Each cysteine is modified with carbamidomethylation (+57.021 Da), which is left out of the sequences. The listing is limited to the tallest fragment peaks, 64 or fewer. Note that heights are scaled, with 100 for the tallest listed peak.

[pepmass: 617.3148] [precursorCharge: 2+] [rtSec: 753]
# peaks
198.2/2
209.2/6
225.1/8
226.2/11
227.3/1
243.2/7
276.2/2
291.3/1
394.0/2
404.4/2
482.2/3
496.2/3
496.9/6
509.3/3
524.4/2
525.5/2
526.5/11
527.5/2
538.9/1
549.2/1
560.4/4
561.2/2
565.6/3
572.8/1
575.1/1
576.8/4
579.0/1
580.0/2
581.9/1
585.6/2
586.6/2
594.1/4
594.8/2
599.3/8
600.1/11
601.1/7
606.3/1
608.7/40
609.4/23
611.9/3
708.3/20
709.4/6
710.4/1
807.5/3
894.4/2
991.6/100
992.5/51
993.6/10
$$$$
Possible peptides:
  NKPSVPESGYR [almost certain, 99%]
Theoretical neutral mass: 1232.6149 Da | Precursor mass error: +0.1 ppm | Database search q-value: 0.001 | Precursor neutral mass: 1232.615 Da | Order not fixed by the main ion series: P3-S4, P6-E7, S8-R11
Assignments: 482.2 (y4+), 708.3 (y6+ +PE), 807.5 (y7+ +V), 404.4 (y7++), 991.6 (y9+ +PS), 496.2 (y9++), 560.4 (y10++ +K), 243.2 (b2+ +NK), 526.5 (b5+ +PSV), 225.1 (b2-H2O+), 226.2 (b2-NH3+), 509.3 (b5-NH3+), 608.7 (precursor-H2O++), 527.5 (b5+ M+1), 709.4 (y6+ M+1), 992.5 (y9+ M+1)

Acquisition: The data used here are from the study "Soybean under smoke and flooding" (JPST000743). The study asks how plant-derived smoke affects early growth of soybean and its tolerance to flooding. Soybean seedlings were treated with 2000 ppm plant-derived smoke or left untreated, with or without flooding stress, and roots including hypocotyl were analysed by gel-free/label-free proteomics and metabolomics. Proteins were subjected to digestion with trypsin. Spectrometer: LTQ Orbitrap. MS2 resolution: low (0.5 m/z tolerance).